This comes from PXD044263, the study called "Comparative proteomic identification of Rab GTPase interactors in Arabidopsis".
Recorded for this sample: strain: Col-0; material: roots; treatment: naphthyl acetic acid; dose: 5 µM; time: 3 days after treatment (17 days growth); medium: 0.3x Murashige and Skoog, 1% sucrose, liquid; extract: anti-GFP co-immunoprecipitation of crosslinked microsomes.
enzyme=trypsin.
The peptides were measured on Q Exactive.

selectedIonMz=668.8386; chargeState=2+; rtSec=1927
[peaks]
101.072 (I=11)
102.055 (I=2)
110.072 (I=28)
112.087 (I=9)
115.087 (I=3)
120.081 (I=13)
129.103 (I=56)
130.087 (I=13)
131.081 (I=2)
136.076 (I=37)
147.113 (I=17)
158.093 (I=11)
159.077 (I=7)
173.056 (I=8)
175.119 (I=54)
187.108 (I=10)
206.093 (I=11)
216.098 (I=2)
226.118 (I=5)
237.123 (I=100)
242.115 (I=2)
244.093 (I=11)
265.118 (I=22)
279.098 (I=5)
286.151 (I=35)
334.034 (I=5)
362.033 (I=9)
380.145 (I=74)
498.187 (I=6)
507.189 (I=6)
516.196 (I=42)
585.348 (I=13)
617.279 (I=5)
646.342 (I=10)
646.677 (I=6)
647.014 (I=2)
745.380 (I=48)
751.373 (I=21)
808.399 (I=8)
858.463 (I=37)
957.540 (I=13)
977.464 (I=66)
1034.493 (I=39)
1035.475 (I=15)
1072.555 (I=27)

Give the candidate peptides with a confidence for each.
TYDVIC[Carbamidomethyl]ANRPK (confidence 99%)

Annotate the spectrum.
{"112.09": "immonium R-NH3", "129.10": "y1-H2O", "130.09": "y1-NH3", "136.08": "immonium Y", "147.11": "y1", "237.12": "a2", "265.12": "b2", "279.10": "internal-YD", "380.15": "b3", "585.35": "y5", "745.38": "y6", "858.46": "y7", "957.54": "y8", "1072.56": "y9"}

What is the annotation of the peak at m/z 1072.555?
The ion y9 gives the peak at m/z 1072.555; it corresponds to the last 9 residues (DVICANRPK), charge 1+.

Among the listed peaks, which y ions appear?
y1, y5, y6, y7, y8 and y9.

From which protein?
Cytochrome P450 71A19 (CYP71A19, Q9T0K0), residues 92 to 102; it is shared, with other genes numbering 4.

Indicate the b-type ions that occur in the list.
b2 and b3.